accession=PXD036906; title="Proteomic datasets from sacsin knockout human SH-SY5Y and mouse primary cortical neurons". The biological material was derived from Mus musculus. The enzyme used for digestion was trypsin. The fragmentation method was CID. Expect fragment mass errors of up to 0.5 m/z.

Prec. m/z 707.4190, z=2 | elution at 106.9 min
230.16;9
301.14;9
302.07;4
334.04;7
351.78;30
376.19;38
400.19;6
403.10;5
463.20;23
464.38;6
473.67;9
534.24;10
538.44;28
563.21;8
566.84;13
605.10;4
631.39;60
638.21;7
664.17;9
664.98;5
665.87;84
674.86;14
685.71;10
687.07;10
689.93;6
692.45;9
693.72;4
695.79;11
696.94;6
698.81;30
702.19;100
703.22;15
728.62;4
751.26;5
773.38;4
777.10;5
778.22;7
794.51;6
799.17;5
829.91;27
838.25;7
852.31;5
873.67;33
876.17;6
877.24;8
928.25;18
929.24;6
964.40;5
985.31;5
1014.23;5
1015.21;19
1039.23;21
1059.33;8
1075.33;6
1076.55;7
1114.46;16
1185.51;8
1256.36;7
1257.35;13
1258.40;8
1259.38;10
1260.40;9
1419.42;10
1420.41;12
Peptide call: (+229.16)-AVYTLVSLYR
Estimated confidence: 90%
Mods: a TMT 6/10/11-plex tag on the N-terminus; Formula: C64[13C]4H109N14[15N]O17; Monoisotopic mass: 1412.8230 Da; Matched intensity: 11%; Backbone bonds with an ion: 6 of 9; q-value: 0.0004; Stretches of unproven order: L5-V6, S7-L8, Y9-R10
Fragment annotation:
  376.19 y6(2+)
  538.44 y4
  301.14 b1
  664.17 b4
  563.21 b3
  1076.55 b8
  400.19 b2